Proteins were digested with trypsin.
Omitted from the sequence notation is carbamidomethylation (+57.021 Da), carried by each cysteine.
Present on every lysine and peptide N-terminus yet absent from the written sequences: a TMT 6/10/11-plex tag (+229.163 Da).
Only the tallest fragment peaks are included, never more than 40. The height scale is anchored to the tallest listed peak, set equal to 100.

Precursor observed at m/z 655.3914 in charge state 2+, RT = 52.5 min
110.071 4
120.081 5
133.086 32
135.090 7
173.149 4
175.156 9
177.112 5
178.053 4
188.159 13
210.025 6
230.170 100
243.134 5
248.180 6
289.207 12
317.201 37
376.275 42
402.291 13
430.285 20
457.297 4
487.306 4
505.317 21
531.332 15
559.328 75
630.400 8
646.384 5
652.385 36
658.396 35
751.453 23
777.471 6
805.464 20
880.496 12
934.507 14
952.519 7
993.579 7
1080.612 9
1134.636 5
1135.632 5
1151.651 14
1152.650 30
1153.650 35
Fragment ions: {"120.081": "immonium F", "230.170": "cleaved tag", "243.134": "internal LE", "289.207": "a1", "317.201": "b1", "376.275": "y1", "402.291": "a2", "430.285": "b2", "487.306": "y2-H2O", "505.317": "y2", "531.332": "a3", "559.328": "b3", "630.400": "a4", "646.384": "parent-H2O 2+", "652.385": "y3", "658.396": "b4", "751.453": "y4", "777.471": "a5", "805.464": "b5", "880.496": "y5", "934.507": "b6", "993.579": "y6"}
Call: SLEVFEK
Confidence in the match: secure
Chemical formula: C55[13C]8H102N10[15N]2O17
Monoisotopic mass: 1308.7695 Da
Precursor error: -1.0 ppm
Explained intensity: 72%
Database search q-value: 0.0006
Neutral mass: 1308.768 Da
Residues whose order the peaks leave open: none